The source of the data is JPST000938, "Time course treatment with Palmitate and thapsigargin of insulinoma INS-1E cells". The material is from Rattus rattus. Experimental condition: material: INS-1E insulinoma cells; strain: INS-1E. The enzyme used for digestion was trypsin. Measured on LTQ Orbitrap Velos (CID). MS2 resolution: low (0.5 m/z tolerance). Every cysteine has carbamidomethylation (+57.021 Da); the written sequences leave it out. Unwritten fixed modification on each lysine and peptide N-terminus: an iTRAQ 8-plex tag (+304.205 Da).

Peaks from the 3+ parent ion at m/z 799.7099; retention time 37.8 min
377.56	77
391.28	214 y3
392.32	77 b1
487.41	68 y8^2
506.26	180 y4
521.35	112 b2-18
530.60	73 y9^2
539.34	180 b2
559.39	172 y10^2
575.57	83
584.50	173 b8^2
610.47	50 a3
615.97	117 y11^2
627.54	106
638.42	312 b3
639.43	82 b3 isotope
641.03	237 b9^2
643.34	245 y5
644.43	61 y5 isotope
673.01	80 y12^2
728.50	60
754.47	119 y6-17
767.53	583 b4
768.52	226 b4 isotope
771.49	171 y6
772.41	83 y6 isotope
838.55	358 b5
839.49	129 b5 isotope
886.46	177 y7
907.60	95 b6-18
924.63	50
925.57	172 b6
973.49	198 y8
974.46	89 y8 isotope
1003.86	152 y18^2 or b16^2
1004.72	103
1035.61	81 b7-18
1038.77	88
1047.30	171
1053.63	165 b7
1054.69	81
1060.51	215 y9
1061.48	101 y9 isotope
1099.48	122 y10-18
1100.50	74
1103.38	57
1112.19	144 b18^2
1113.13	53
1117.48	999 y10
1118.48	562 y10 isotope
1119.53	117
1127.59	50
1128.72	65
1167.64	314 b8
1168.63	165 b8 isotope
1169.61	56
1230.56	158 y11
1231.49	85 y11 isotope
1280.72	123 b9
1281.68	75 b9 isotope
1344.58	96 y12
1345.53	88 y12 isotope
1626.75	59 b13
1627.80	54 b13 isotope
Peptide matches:
1) SFVEASQNIGSSDQHDTDR (prob. 0.99)
Chemical formula: C91[13C]7H153N30[15N]O39 | Calculated mass: 2396.1147 Da | Precursor error: -2.9 ppm | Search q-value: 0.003 | Cleavage: one end was not made by the enzyme